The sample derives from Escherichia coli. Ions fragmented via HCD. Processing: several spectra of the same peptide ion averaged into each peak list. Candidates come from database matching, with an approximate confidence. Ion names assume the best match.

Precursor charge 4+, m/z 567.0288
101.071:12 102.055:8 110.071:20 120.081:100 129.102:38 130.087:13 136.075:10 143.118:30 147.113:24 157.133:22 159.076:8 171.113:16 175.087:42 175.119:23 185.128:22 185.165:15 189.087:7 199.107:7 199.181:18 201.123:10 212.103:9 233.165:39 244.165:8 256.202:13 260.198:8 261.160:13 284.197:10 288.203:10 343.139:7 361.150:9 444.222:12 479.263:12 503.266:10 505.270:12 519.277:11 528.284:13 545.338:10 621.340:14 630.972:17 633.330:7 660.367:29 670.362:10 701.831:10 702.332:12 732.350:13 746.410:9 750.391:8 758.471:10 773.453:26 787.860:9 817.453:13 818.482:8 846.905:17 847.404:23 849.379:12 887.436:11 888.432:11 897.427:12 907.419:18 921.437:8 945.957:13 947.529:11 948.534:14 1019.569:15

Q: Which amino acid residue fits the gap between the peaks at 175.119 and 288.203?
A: The step is 113.084; leucine or isoleucine (L/I) has residue mass 113.084 and matches it.

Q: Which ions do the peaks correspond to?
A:
y1+	175.12
y2+	288.20
y5+	621.34
y7+	887.44
y7++	444.22
y12++	732.35
y14++	846.91
y15++	897.43
y16++	945.96
y16+++	630.97
b2+	261.16
y13-NH3++	787.86
a2+	233.17
immonium Q	101.07
immonium E	102.06
immonium H	110.07
immonium F	120.08
y14++ isotope	847.40
y7+ isotope	888.43

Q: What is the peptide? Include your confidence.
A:
1) IFNPTTQGEKFDHEGEFIR (99%)